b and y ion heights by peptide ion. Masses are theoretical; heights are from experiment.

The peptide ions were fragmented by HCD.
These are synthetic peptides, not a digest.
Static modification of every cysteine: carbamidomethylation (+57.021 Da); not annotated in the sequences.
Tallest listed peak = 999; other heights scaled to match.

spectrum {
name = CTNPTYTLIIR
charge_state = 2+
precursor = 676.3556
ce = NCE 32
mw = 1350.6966
• 175.119 ... 170 y1
• 262.086 ... 301 b2
• 288.203 ... 60 y2
• 376.129 ... 136 b3
• 401.287 ... 53 y3
• 488.795 ... 89 y8(2+)
• 514.371 ... 69 y4
• 615.419 ... 131 y5
• 778.482 ... 204 y6
• 879.530 ... 197 y7
• 976.583 ... 999 y8
• 1090.625 ... 319 y9
• 1191.673 ... 41 y10
}

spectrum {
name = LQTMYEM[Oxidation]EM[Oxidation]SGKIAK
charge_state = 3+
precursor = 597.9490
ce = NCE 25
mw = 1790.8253
• 147.113 ... 74 y1
• 218.150 ... 34 y2
• 242.150 ... 347 b2
• 331.234 ... 22 y3
• 343.198 ... 59 b3
• 513.752 ... 18 y9(2+)
• 578.273 ... 47 y10(2+)
• 603.382 ... 36 y6
• 659.805 ... 182 y11(2+)
• 725.325 ... 167 y12(2+)
• 750.418 ... 16 y7
• 775.849 ... 999 y13(2+)
• 823.367 ... 23 b14(2+)
• 839.878 ... 95 y14(2+)
• 1318.602 ... 15 y11
}

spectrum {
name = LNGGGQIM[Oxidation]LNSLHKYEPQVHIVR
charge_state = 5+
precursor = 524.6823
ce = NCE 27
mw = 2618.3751
• 175.119 ... 40 y1
• 228.134 ... 199 b2
• 262.669 ... 41 y4(2+)
• 312.203 ... 29 y5(2+)
• 387.271 ... 43 y3
• 399.199 ... 69 b5
• 424.759 ... 271 y7(2+)
• 469.261 ... 67 y11(3+)
• 506.956 ... 31 y12(3+)
• 527.257 ... 214 b6
• 535.967 ... 114 y13(3+)
• 570.812 ... 105 y9(2+)
• 573.981 ... 424 y14(3+)
• 611.676 ... 843 y15(3+)
• 634.859 ... 73 y10(2+)
• 640.341 ... 114 b7
• 660.688 ... 999 y16(3+)
• 698.382 ... 299 y17(3+)
• 703.389 ... 75 y11(2+)
• 760.076 ... 62 y19(3+)
• 787.377 ... 37 b8
• 803.447 ... 56 y13(2+)
• 848.510 ... 105 y7
• 860.468 ... 78 y14(2+)
• 917.010 ... 42 y15(2+)
}

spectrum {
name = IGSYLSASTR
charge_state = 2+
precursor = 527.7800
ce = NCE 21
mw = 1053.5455
• 171.113 ... 221 b2
• 175.119 ... 16 y1
• 258.145 ... 158 b3
• 276.167 ... 29 y2
• 317.680 ... 10 y6(2+)
• 363.199 ... 121 y3
• 399.211 ... 21 y7(2+)
• 421.208 ... 267 b4
• 434.236 ... 240 y4
• 442.727 ... 151 y8(2+)
• 471.238 ... 30 y9(2+)
• 521.268 ... 999 y5
• 534.292 ... 237 b5
• 621.324 ... 29 b6
• 634.352 ... 519 y6
• 692.361 ... 27 b7
• 779.393 ... 6 b8
• 797.415 ... 170 y7
• 880.441 ... 2 b9
• 884.447 ... 242 y8
• 941.469 ... 297 y9
}

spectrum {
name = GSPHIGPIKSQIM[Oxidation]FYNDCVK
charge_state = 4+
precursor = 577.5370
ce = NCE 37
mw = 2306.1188
• 136.075 ... 999 imm(Y)
• 145.061 ... 110 b2
• 147.113 ... 405 y1
• 246.181 ... 92 y2
• 261.123 ... 62 y4(2+)
• 318.145 ... 54 y5(2+)
• 379.172 ... 159 b4
• 406.212 ... 236 y3
• 492.257 ... 202 b5
• 521.239 ... 197 y4
• 549.278 ... 141 b6
• 551.804 ... 227 b11(2+)
• 608.346 ... 157 b12(2+)
• 635.282 ... 510 y5
• 681.864 ... 57 b13(2+)
• 755.398 ... 70 b14(2+)
• 759.415 ... 125 b8
• 798.345 ... 261 y6
• 887.510 ... 91 b9
• 908.442 ... 37 y15(2+)
• 945.413 ... 237 y7
• 1092.449 ... 50 y8
}

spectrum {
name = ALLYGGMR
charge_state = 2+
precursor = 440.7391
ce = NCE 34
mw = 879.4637
• 175.119 ... 185 y1
• 185.128 ... 494 b2
• 292.136 ... 8 y5(2+)
• 298.213 ... 49 b3
• 306.159 ... 15 y2
• 363.181 ... 54 y3
• 420.202 ... 615 y4
• 583.266 ... 999 y5
• 696.350 ... 828 y6
• 809.434 ... 30 y7
}

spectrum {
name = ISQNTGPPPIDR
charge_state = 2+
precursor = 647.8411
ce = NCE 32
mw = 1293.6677
• 175.119 ... 190 y1
• 201.123 ... 63 b2
• 290.146 ... 95 y2
• 329.182 ... 26 b3
• 347.698 ... 150 y6(2+)
• 403.230 ... 18 y3
• 443.225 ... 57 b4
• 500.283 ... 207 y4
• 544.273 ... 46 b5
• 547.783 ... 27 y10(2+)
• 591.299 ... 25 y11(2+)
• 597.336 ... 323 y5
• 601.294 ... 27 b6
• 694.388 ... 897 y6
• 751.410 ... 999 y7
• 852.457 ... 431 y8
• 966.500 ... 508 y9
• 1094.559 ... 52 y10
• 1181.591 ... 90 y11
}

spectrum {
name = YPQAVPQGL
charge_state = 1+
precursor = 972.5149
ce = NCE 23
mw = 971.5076
• 261.123 ... 4 b2
• 317.182 ... 4 y3
• 389.182 ... 15 b3
• 414.235 ... 496 y4
• 460.219 ... 81 b4
• 513.303 ... 49 y5
• 559.287 ... 999 b5
• 584.340 ... 13 y6
• 656.340 ... 13 b6
• 712.399 ... 19 y7
• 784.399 ... 45 b7
• 809.452 ... 14 y8
• 841.420 ... 28 b8
}

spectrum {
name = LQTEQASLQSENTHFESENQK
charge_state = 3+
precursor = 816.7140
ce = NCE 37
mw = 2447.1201
• 147.113 ... 150 y1
• 242.150 ... 999 b2
• 275.171 ... 113 y2
• 343.198 ... 187 b3
• 389.214 ... 227 y3
• 472.240 ... 58 b4
• 509.733 ... 48 y8(2+)
• 518.257 ... 107 y4
• 605.289 ... 270 y5
• 617.278 ... 35 y10(2+)
• 671.336 ... 35 b6
• 725.316 ... 83 y12(2+)
• 734.332 ... 215 y6
• 789.345 ... 51 y13(2+)
• 881.400 ... 346 y7
• 889.403 ... 54 y15(2+)
• 924.922 ... 42 y16(2+)
• 1018.459 ... 237 y8
• 1119.506 ... 88 y9
• 1233.549 ... 102 y10
• 1362.592 ... 57 y11
• 1449.624 ... 195 y12
• 1777.799 ... 29 y15
}

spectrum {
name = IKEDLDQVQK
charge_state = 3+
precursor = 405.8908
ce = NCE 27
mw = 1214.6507
• 147.113 ... 537 y1
• 187.624 ... 42 y3(2+)
• 242.186 ... 178 b2
• 243.632 ... 279 b4(2+)
• 251.653 ... 36 y4(2+)
• 275.171 ... 434 y2
• 300.174 ... 44 b5(2+)
• 309.166 ... 44 y5(2+)
• 357.687 ... 284 b6(2+)
• 365.708 ... 21 y6(2+)
• 371.229 ... 93 b3
• 374.240 ... 709 y3
• 421.716 ... 74 b7(2+)
• 423.222 ... 20 y7(2+)
• 486.256 ... 999 b4
• 502.298 ... 532 y4
• 535.280 ... 75 b9(2+)
• 551.791 ... 673 y9(2+)
• 599.340 ... 265 b5
• 617.325 ... 642 y5
• 714.367 ... 263 b6
• 730.409 ... 48 y6
• 842.425 ... 214 b7
• 845.436 ... 91 y7
• 941.494 ... 55 b8
• 974.479 ... 84 y8
}

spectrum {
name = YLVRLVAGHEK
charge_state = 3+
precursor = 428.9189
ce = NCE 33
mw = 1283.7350
• 147.113 ... 263 y1
• 207.111 ... 45 y3(2+)
• 266.666 ... 31 b4(2+)
• 271.140 ... 28 y5(2+)
• 276.155 ... 106 y2
• 277.155 ... 60 b2
• 376.223 ... 21 b3
• 413.214 ... 54 y3
• 455.267 ... 71 y8(2+)
• 470.236 ... 62 y4
• 504.801 ... 999 y9(2+)
• 505.301 ... 420 b9(2+)
• 532.324 ... 50 b4
• 541.273 ... 217 y5
• 561.343 ... 799 y10(2+)
• 640.341 ... 75 y6
• 645.408 ... 43 b5
• 753.425 ... 33 y7
• 872.535 ... 26 b8
}

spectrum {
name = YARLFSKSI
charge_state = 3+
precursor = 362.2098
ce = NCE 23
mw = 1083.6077
• 132.102 ... 27 y1
• 196.108 ... 8 b3(2+)
• 217.634 ... 4 y4(2+)
• 219.134 ... 90 y2
• 235.108 ... 17 b2
• 252.650 ... 6 b4(2+)
• 291.168 ... 8 y5(2+)
• 326.184 ... 6 b5(2+)
• 347.229 ... 15 y3
• 391.209 ... 31 b3
• 425.761 ... 121 y7(2+)
• 433.748 ... 15 b7(2+)
• 434.261 ... 105 y4
• 461.279 ... 999 y8(2+)
• 477.264 ... 36 b8(2+)
• 504.293 ... 29 b4
• 581.329 ... 22 y5
• 651.361 ... 17 b5
• 694.413 ... 6 y6
• 738.393 ... 28 b6
}

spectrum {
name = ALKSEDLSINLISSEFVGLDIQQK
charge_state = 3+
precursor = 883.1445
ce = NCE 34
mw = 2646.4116
• 147.113 ... 180 y1
• 185.128 ... 71 b2
• 275.171 ... 201 y2
• 313.223 ... 56 b3
• 400.255 ... 46 b4
• 403.230 ... 208 y3
• 422.724 ... 40 b8(2+)
• 516.314 ... 326 y4
• 529.298 ... 105 b5
• 536.288 ... 146 b10(2+)
• 592.830 ... 161 b11(2+)
• 631.341 ... 371 y5
• 632.333 ... 120 y11(2+)
• 644.325 ... 151 b6
• 744.425 ... 210 y6
• 757.409 ... 195 b7
• 801.446 ... 999 y7
• 844.441 ... 295 b8
• 900.515 ... 409 y8
• 902.496 ... 37 y16(2+)
• 957.525 ... 189 b9
• 1047.583 ... 269 y9
• 1071.568 ... 482 b10
• 1176.626 ... 79 y10
• 1184.652 ... 232 b11
• 1263.658 ... 127 y11
• 1350.690 ... 275 y12
}